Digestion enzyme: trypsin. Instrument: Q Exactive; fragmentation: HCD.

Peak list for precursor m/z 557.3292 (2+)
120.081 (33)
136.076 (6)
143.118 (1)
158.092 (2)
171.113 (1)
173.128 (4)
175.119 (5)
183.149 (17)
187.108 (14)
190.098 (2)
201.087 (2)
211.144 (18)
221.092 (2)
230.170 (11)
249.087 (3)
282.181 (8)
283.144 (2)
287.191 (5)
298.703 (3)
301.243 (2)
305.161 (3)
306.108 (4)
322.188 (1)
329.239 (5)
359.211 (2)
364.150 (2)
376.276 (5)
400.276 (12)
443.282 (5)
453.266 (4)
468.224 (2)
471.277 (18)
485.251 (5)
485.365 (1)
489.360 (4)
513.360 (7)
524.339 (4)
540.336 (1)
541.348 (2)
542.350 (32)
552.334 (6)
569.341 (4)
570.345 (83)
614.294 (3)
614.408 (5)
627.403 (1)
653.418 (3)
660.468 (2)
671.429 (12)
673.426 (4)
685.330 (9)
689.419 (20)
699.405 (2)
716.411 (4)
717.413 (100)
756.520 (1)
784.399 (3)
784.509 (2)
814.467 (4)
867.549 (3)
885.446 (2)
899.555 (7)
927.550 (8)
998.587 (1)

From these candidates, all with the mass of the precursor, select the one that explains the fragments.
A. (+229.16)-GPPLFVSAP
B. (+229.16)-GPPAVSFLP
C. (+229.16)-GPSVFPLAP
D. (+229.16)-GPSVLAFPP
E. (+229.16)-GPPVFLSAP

C.

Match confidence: 99%
Fragment ions: immonium F at 120.081, internal PL-CO at 183.149, y(2) at 187.108, internal PL at 211.144, intact tag at 230.170, y(3)-H2O at 282.181, b(1) at 287.191, a(3) at 443.282, b(3)-H2O at 453.266, b(3) at 471.277, a(4) at 542.350, b(4)-H2O at 552.334, b(4) at 570.345, a(5) at 689.419, b(5)-H2O at 699.405, b(5) at 717.413, b(6) at 814.467, a(7) at 899.555, b(7) at 927.550, b(8) at 998.587